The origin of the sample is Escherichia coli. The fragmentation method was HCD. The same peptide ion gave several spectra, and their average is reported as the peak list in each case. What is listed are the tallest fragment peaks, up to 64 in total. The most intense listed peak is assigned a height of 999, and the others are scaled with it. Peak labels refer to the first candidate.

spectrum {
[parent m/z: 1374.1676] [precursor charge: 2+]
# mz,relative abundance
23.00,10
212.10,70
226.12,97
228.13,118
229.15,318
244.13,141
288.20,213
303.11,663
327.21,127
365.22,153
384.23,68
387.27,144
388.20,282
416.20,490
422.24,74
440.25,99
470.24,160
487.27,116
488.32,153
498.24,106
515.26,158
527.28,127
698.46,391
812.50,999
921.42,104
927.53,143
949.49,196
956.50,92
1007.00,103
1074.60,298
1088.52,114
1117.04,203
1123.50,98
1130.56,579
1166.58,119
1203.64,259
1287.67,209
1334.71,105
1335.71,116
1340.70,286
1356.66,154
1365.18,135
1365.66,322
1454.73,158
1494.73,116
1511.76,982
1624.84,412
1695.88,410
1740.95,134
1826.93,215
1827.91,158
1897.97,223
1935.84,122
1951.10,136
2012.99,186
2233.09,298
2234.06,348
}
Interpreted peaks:
288.20	y2
387.27	y3
488.32	y4
698.46	y6
812.50	y7
927.53	y8
1074.60	y9
1203.64	y10
1340.70	y11
1454.73	y12
1511.76	y13
1624.84	y14
1695.88	y15
1826.93	y16
1897.97	y17
949.49	y17 2+
2012.99	y18
1007.00	y18 2+
1088.52	y19 2+
2233.09	y20
1117.04	y20 2+
1166.58	y21 2+
303.11	b3
416.20	b4
515.26	b5
921.42	b9
1123.50	b11
1935.84	b18
1494.73	y13-NH3
498.24	b5-NH3
388.20	a4
487.27	a5
1365.18	p-H2O 2+
1365.66	p-NH3 2+
212.10	int. NP
228.13	int. NL
327.21	int. NLV
384.23	int. NLVG
1827.91	y16 iso1
2234.06	y20 iso1
Top candidate: GMNLVGYDAMAIGNHEFDNPLTVLR (confidence 0.99)
PTMs: none
Monoisotopic mass: 2746.3207 Da
Matched intensity: 79%
Organism: Escherichia coli
Stretches of unproven order: G1-N3, P20-L21, L24-R25